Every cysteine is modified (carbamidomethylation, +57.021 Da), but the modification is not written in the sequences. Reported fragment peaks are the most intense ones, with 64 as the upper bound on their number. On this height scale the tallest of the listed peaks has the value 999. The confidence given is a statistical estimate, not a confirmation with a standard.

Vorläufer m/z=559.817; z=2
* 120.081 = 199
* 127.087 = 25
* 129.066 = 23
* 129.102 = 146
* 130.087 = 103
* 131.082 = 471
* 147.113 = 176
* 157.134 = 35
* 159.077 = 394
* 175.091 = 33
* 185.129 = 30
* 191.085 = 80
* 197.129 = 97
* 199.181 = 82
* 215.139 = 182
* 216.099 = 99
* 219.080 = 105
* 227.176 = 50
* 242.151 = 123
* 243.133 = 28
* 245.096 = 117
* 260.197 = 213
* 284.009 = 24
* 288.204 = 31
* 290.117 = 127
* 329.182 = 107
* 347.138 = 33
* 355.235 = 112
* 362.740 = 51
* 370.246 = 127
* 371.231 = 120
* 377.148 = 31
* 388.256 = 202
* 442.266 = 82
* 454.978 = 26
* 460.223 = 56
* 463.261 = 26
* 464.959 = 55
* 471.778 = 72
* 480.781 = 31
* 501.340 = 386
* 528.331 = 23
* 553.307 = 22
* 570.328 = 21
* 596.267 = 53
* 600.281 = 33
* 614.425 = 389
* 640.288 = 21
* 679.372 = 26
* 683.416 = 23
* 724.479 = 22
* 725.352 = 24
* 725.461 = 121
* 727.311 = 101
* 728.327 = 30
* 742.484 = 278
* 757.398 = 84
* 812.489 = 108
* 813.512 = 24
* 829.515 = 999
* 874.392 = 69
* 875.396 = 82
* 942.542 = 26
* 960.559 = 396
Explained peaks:
| m/z | ion |
|---|---|
| 147.113 | y1 |
| 260.197 | y2 |
| 388.256 | y3 |
| 501.340 | y4 |
| 614.425 | y5 |
| 742.484 | y6 |
| 829.515 | y7 |
| 960.559 | y8 |
| 480.781 | y8++ |
| 159.077 | b2 |
| 290.117 | b3 |
| 377.148 | b4 |
| 129.102 | y1-H2O |
| 130.087 | y1-NH3 |
| 370.246 | y3-H2O |
| 371.231 | y3-NH3 |
| 725.461 | y6-NH3 |
| 812.489 | y7-NH3 |
| 942.542 | y8-H2O |
| 471.778 | y8-H2O++ |
| 600.281 | b6-H2O |
| 131.082 | a2 |
| 191.085 | int(MS-CO) |
| 199.181 | int(LL-CO) |
| 216.099 | int(SQ) |
| 219.080 | int(MS) |
| 227.176 | int(LL) |
| 242.151 | int(QL) |
| 329.182 | int(SQL) |
| 347.138 | int(MSQ) |
| 355.235 | int(QLL) |
| 442.266 | int(SQLL) |
| 460.223 | int(MSQL) |
Possible sequences:
  SAMSQLLQLK [99%]
Elemental formula: C48H87N13O15S
Calculated monoisotopic mass: 1117.6165 Da
Share of listed intensity explained: 79%
Backbone bonds with an ion: 8 of 9
Organism: Homo sapiens
Residues whose order the peaks leave open: S1-A2

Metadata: This one is from Homo sapiens. Digestion of the proteins employed trypsin. Spectra were acquired by HCD fragmentation.